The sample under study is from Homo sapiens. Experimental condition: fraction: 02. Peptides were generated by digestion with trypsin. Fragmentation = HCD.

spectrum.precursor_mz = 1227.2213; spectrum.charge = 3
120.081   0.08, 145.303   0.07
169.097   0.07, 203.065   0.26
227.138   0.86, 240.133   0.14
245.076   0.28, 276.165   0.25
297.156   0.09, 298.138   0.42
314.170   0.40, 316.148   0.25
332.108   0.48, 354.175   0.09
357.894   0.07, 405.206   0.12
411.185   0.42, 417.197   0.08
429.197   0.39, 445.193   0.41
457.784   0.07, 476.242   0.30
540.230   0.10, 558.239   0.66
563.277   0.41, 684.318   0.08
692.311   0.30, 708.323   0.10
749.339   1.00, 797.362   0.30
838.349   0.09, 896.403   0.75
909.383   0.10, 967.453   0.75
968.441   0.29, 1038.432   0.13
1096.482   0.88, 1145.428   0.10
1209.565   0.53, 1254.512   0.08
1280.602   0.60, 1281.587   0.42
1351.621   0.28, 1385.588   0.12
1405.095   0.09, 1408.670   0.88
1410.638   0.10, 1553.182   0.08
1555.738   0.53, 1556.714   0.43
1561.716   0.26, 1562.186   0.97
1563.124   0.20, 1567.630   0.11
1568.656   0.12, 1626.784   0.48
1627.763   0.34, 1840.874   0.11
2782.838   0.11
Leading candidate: [Acetyl]-ALSDEPAAGGPEEEAEDETLAFGAALEAFGESAETR
Match confidence: 99%
Other possibilities: -
Chemical formula: C156H235N39O64 | Bonds covered: 21 of 35 | From protein: Tubulin-specific chaperone D (TBCD, Q9BTW9) | Organism: Homo sapiens
Peak identities: imm F (120.081); internal PA (169.097); internal SD (203.065); b2 (227.138); internal PAA (240.133); internal DE (245.076); y2 (276.165); internal PAAG (297.156); internal EPA (298.138); b3 (314.170); internal LSD (316.148); internal SDE (332.108); internal PAAGG (354.175); y3 (405.206); b4-H2O (411.185); b4 (429.197); internal LSDE (445.193); y4 (476.242); b5-H2O (540.230); b5 (558.239); y5 (563.277); y6 (692.311); b7-H2O (708.323); y7 (749.339); b8 (797.362); y8 (896.403); y9 (967.453); y10 (1096.482); y11 (1209.565); y12 (1280.602); y13 (1351.621); y27-NH3^2+ (1405.095); y14 (1408.670); y31-NH3^2+ (1553.182); y15 (1555.738); y31^2+ (1561.716); y16 (1626.784); y18 (1840.874)